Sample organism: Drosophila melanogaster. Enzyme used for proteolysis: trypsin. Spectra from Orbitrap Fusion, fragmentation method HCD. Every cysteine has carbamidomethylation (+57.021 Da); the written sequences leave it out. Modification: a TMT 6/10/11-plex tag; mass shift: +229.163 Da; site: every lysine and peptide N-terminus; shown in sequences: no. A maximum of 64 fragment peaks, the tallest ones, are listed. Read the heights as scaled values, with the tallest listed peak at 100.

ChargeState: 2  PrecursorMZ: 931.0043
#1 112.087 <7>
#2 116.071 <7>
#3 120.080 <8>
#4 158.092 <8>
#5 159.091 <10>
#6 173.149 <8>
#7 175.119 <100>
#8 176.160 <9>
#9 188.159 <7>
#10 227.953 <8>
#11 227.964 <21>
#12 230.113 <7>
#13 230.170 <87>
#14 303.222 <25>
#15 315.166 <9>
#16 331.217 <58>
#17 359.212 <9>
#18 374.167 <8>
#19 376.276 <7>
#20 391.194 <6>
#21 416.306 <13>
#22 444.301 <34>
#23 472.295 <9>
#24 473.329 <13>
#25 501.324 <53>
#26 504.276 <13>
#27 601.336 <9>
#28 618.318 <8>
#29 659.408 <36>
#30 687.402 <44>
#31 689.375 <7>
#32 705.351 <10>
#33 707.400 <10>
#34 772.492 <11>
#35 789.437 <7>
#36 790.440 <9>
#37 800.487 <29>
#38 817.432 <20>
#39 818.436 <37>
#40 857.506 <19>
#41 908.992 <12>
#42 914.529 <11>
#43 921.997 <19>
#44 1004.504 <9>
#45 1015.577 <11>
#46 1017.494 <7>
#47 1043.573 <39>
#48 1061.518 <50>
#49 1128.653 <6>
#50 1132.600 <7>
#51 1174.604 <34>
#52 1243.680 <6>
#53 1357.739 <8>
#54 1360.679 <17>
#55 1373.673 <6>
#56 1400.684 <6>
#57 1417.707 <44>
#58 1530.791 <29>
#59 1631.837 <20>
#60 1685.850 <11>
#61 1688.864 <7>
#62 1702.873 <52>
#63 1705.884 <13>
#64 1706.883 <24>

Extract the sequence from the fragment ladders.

For precursor m/z 931.0043 and charge 2+: neutral mass 1859.994 Da.

y ions in order from the C-terminus, measured from water plus a proton (19.018):
y1 175.119: +156.101 = R
y3 391.194: +216.075 = perhaps D + T, or E + S (order unknown)
y4 504.276: +113.082 = L/I
y5 618.318: +114.042 = N
y6 705.351: +87.033 = S
y7 818.436: +113.085 = L/I
y(n) 1004.504: +186.068 = perhaps W, or A + D, or E + G (order unknown)
y(n) 1061.518: +57.014 = G
y(n) 1174.604: +113.086 = L/I
y(n) 1360.679: +186.075 = W
y(n) 1417.707: +57.028 = G
y(n) 1530.791: +113.084 = L/I
Step from the final y ion to the whole peptide (MH+): 330.21 = T with the terminal +229.16

The b ions, taken from the N-terminus, build up from a proton (1.007):
b1 331.217: +330.210 = T with the terminal +229.16
b2 444.301: +113.084 = L/I
b3 501.324: +57.023 = G
b4 687.402: +186.078 = W
b5 800.487: +113.085 = L/I
b6 857.506: +57.019 = G
b7 914.529: +57.023 = G
b8 1043.573: +129.044 = E
b10 1243.680: +200.107 = perhaps L/I + S, or T + V (order unknown)
b11 1357.739: +114.059 = N

From these steps alone: TLGWLGGELSNL<216.075>R. L stands for leucine or isoleucine, which have the same mass.

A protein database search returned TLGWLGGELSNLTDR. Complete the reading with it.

216.075 Da is TD, whose residues add up to 216.075.
The peptide's calculated mass is 1859.994 Da.

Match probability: 99%
Fragment matches:
imm(R-NH3): 112.087
y1-NH3: 158.092
imm(W): 159.091
y1: 175.119
whole tag: 230.170
a1: 303.222
int LSN: 315.166
b1: 331.217
y3-NH3: 374.167
y3: 391.194
a2: 416.306
b2: 444.301
a3: 473.329
b3: 501.324
y4: 504.276
y5: 618.318
a4: 659.408
b4: 687.402
y6: 705.351
a5: 772.492
b5: 800.487
y7: 818.436
b6: 857.506
b7: 914.529
parent-H2O++: 921.997
y9: 1004.504
a8: 1015.577
b8: 1043.573
y10: 1061.518
y11: 1174.604
b10: 1243.680
b11: 1357.739
y12: 1360.679
y13-NH3: 1400.684
y13: 1417.707
y14: 1530.791